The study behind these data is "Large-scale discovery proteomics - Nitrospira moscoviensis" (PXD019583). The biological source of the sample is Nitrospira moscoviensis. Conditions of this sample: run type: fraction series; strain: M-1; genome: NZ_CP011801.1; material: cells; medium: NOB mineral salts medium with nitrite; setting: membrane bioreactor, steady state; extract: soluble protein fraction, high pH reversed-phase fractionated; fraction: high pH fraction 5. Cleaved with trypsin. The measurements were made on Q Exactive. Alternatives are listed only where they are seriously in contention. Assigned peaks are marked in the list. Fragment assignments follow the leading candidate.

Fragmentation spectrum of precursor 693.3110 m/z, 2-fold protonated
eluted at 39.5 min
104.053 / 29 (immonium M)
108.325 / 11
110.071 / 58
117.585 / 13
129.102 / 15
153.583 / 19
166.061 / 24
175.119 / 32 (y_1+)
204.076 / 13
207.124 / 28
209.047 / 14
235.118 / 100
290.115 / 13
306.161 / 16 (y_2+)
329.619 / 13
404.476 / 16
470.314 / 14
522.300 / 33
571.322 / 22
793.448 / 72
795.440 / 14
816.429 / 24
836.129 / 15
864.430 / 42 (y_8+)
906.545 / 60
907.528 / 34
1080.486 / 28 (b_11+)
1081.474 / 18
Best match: TGM[+15.9949]SEGGPTFVMR
Posterior probability: 90%
Mods: oxidation on M3; Molecular formula: C57H92N16O20S2; Backbone bonds with an ion: 3 of 12; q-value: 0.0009; From protein: Hemerythrin-like domain-containing protein (NITMOv2_3944, A0A0K2GHI6); Location: 66-78; Species: Nitrospira moscoviensis; Order taken from the database: T1-E5, G6-V11